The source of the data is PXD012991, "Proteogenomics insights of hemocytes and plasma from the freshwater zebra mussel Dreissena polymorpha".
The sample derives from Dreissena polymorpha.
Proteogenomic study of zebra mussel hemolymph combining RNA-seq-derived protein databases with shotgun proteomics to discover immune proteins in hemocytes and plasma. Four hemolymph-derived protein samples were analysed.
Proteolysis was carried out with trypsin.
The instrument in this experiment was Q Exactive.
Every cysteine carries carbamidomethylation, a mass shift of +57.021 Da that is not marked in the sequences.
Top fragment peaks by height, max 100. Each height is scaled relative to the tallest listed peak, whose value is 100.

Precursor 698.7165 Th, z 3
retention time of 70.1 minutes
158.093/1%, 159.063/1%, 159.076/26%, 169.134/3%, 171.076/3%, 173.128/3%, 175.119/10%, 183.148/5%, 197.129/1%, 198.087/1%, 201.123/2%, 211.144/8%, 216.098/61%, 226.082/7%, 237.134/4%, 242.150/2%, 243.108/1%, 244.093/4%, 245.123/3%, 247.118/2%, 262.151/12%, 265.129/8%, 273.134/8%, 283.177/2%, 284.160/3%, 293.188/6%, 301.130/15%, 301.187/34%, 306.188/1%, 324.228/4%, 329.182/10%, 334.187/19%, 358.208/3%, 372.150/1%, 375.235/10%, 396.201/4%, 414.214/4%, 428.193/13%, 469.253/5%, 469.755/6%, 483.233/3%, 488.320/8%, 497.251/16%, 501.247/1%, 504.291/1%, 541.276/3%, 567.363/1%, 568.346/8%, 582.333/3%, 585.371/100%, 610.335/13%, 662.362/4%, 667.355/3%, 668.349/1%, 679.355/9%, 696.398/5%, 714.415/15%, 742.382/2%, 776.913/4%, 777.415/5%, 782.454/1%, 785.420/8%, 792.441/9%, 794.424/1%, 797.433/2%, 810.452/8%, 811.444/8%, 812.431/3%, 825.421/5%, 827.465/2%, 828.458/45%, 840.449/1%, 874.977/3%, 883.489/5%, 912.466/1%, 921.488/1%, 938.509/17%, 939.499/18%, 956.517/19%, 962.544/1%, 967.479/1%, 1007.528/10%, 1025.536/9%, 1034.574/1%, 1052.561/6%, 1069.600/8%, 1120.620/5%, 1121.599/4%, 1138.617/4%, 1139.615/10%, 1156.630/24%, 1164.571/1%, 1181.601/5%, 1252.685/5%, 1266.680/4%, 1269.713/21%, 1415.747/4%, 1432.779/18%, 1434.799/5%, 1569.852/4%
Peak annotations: 158.093 y1-NH3, 159.076 b2, 169.134 internal PV-CO, 173.128 internal LS-CO, 175.119 y1, 183.148 internal IP-CO, 197.129 internal PV, 198.087 b3-H2O, 201.123 internal LS, 211.144 internal IP, 216.098 b3, 226.082 internal NE-H2O, 237.134 internal VH, 242.150 internal LQ, 243.108 internal QN, 244.093 internal NE, 245.123 y2-NH3, 262.151 y2, 273.134 internal HY-CO, 293.188 y5^2, 301.130 internal HY, 301.187 a4, 324.228 internal PLL, 329.182 b4, 334.187 internal PVH, 358.208 y3-NH3, 372.150 internal QNE, 375.235 y3, 414.214 internal HYL, 469.755 b9^2, 488.320 y4, 497.251 internal PVHY, 501.247 internal HYLS, 567.363 y5-H2O, 568.346 y5-NH3, 585.371 y5, 610.335 internal PVHYL, 662.362 b7, 696.398 y6-H2O, 714.415 y6, 776.913 y13-NH3^2, 777.415 y13-NH3^2+i, 785.420 y13^2, 797.433 a8, 810.452 y7-H2O, 825.421 b8, 828.458 y7, 874.977 y15-NH3^2, 883.489 y15^2, 938.509 b9, 956.517 y8, 1007.528 b10-H2O, 1025.536 b10, 1069.600 y9, 1120.620 b11-H2O, 1138.617 b11, 1139.615 y10-NH3, 1156.630 y10, 1252.685 y11-NH3, 1266.680 b12, 1269.713 y11, 1415.747 y12-NH3, 1432.779 y12
Candidate: SAGIPVHYLSLQNEPLLSR
How sure: 99%
Mods: none | Precursor error: +0.3 ppm | Bond coverage: 16 of 18 | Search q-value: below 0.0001 | Protein: Glucosylceramidase (DPMN_085471, A0A9D4BLY6) | Position in protein: 215-233 | Organism: Dreissena polymorpha | Neutral mass: 2093.128 Da | Residues the ladder does not order: S1-A2, P5-V6